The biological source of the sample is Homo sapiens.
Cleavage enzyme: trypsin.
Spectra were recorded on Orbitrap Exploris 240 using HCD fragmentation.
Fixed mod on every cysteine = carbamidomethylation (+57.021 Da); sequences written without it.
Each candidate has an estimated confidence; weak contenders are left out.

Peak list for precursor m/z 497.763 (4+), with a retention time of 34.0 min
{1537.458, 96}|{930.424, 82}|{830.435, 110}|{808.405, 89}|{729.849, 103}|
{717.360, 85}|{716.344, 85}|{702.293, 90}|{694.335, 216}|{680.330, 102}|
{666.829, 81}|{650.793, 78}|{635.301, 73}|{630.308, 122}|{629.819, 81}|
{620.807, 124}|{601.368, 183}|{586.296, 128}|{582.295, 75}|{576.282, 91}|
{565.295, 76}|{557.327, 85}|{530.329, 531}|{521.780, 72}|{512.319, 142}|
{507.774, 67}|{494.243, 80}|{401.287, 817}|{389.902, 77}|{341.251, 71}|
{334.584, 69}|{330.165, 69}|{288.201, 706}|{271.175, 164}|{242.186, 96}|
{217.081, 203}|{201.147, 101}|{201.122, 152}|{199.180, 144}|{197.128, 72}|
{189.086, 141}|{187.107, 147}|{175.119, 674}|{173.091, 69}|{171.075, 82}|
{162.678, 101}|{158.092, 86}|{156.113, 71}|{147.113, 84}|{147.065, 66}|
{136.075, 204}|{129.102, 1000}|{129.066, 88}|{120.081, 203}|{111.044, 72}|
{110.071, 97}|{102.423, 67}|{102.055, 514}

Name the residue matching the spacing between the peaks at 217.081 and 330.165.
For a gap of 113.084, the match is leucine or isoleucine (L/I), with residue mass 113.084.

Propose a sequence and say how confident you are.
TDIKVVDRDSEEAEIIR (confidence 0.99)

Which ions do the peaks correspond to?
175.119 is y1+, 288.201 is y2+, 401.287 is y3+, 201.147 is y3++, 530.329 is y4+, 601.368 is y5+, 666.829 is y11++, 217.081 is b2+, 330.165 is b3+, 557.327 is b5+, 521.780 is b9++, 565.295 is b10++, 629.819 is b11++, 694.335 is b12++, 729.849 is b13++, 158.092 is y1-NH3+, 271.175 is y2-NH3+, 512.319 is y4-H2O+, 620.807 is b11-H2O++, 189.086 is a2+, 242.186 is int. IK, 341.251 is int. IKV, 102.055 is imm(E)